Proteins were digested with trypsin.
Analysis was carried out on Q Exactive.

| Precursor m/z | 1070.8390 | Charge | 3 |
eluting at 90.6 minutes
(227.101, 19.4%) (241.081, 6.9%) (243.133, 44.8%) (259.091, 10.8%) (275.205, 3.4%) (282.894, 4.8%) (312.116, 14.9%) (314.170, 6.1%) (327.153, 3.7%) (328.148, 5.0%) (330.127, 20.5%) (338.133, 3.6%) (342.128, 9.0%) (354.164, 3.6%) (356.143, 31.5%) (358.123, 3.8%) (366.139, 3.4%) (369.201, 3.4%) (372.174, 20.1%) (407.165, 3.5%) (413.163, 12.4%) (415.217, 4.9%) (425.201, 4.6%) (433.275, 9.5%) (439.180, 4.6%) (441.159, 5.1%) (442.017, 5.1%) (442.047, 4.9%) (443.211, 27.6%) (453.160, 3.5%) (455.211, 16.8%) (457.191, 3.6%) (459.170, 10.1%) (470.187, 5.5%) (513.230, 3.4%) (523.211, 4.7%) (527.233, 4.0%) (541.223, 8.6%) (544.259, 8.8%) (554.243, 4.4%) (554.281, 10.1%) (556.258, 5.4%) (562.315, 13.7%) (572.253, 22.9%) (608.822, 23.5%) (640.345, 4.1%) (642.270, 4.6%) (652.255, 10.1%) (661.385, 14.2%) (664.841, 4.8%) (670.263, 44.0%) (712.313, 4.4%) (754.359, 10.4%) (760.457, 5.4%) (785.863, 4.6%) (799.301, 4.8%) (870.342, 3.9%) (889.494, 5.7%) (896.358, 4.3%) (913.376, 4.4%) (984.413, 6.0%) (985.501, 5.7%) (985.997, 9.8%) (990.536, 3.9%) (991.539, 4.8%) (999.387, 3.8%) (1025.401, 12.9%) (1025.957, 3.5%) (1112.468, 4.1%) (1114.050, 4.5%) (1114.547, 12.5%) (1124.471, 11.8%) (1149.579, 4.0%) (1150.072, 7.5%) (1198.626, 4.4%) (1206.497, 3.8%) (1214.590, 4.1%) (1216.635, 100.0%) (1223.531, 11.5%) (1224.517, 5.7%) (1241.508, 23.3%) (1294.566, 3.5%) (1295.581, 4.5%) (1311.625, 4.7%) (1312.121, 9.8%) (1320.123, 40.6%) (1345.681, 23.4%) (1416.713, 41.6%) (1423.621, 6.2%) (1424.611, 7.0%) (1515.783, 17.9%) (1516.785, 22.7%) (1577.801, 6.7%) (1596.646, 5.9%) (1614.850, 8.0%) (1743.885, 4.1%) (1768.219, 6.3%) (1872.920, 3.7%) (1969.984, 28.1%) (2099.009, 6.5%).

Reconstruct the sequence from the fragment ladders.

Precursor m/z 1070.8390 at 3+ works out to 3209.495 Da neutral mass.

y series (read from the C-terminus; start 19.018, water plus a proton):
y2 275.205: +256.187 = a mass that would fit K + K
y4 433.275: +158.070 = a gap that fits A + S, or G + T (order open)
y5 562.315: +129.040 = E
y6 661.385: +99.070 = V
y7 760.457: +99.072 = V
y8 889.494: +129.037 = E
y9 990.536: +101.042 = T
y11 1216.635: +226.099 = a gap that fits E + P (order open)
y12 1345.681: +129.046 = E
y13 1416.713: +71.032 = A
y14 1515.783: +99.070 = V
y15 1614.850: +99.067 = V
y16 1743.885: +129.035 = E
y17 1872.920: +129.035 = E
y18 1969.984: +97.064 = P
y19 2099.009: +129.025 = E
From the last y ion to the whole peptide (MH+): 1111.49 = an open gap

The b series goes from the N-terminus, and its starting value is a proton (1.007):
b2 243.133: +242.126 = a gap that fits E + L/I, or K + N (order open)
b3 372.174: +129.041 = E
b4 443.211: +71.037 = A
b5 572.253: +129.042 = E
b? 913.376: +341.123 = an open gap
b? 984.413: +71.037 = A
b? 1112.468: +128.055 = a gap that fits Q, or A + G (order open)
b? 1241.508: +129.040 = E
b? 1596.646: +355.138 = an open gap

These steps get as far as [242.126]EAE[341.123]A[128.055]EPEEVVAE[226.099]TEVVE[158.070][256.187], leaving the gaps open.

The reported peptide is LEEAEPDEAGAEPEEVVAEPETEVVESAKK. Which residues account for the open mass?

Gap 242.126 -> LE (242.127)
Gap 341.123 -> PDE (341.122)
Gap 128.055 -> GA (128.059)
Gap 226.099 -> PE (226.095)
Gap 158.070 -> SA (158.069)
Gap 256.187 -> KK (256.190)
Total: 3209.499 Da calculated, 3209.495 Da from the precursor.

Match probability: 0.99
Ions assigned: 227.101 [int(EP)]; 241.081 [int(EE-H2O)]; 243.133 [b_2]; 259.091 [int(EE)]; 275.205 [y_2]; 312.116 [int(EEA-H2O)]; 328.148 [int(PET)]; 330.127 [int(EEA)]; 338.133 [int(EPE-H2O)]; 342.128 [int(EPD)]; 354.164 [b_3-H2O]; 356.143 [int(EPE)]; 372.174 [b_3]; 413.163 [int(AEPD)]; 415.217 [a_4]; 425.201 [b_4-H2O]; 433.275 [y_4]; 443.211 [b_4]; 455.211 [int(PEEV)]; 457.191 [int(EPET)]; 459.170 [int(EEAE)]; 470.187 [int(PDEAG)]; 541.223 [int(PDEAGA)]; 544.259 [a_5]; 554.243 [b_5-H2O]; 554.281 [int(PEEVV)]; 556.258 [int(PETEV)]; 562.315 [y_5]; 572.253 [b_5]; 608.822 [y_11(2+)]; 661.385 [y_6]; 760.457 [y_7]; 889.494 [y_8]; 913.376 [b_8]; 984.413 [b_9]; 985.501 [y_18(2+)]; 985.997 [y_18(2+) isotope]; 990.536 [y_9]; 991.539 [y_9 isotope]; 1112.468 [b_11]; 1114.050 [y_21(2+)]; 1198.626 [y_11-H2O]; 1216.635 [y_11]; 1241.508 [b_12]; 1320.123 [y_25(2+)]; 1345.681 [y_12]; 1416.713 [y_13]; 1515.783 [y_14]; 1516.785 [y_14 isotope]; 1596.646 [b_15]; 1614.850 [y_15]; 1743.885 [y_16]; 1872.920 [y_17]; 1969.984 [y_18]; 2099.009 [y_19]